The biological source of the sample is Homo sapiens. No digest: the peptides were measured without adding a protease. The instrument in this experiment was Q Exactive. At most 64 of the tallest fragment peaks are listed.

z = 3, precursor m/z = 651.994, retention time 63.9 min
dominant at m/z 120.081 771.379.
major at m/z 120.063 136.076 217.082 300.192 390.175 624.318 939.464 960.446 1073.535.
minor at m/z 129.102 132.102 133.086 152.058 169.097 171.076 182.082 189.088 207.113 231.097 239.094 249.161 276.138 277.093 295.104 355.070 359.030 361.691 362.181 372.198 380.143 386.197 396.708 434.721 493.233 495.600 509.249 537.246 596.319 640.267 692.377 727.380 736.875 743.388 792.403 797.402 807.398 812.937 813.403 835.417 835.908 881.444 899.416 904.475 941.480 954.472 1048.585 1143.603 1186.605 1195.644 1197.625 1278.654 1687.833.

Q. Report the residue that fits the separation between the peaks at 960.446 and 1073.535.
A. The observed gap, 113.089, agrees with the residue mass of leucine or isoleucine (L/I), 113.084.

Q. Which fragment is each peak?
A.
120.063 y1 +T
960.446 y8
1073.535 y9 +L
1186.605 y10 +I
217.082 b2 +TD
380.143 b3 +Y
493.233 b4 +L
640.267 b5 +M(+15.99)
881.444 b7 +KI
1687.833 b14
792.403 b13-17(2+)
835.417 b14-18(2+)
835.908 b14-17(2+)
189.088 a2
120.081 Imm-F
136.076 Imm-Y

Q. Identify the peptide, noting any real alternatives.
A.
1. TDYLM(+15.99)KILTERGYSFT, firm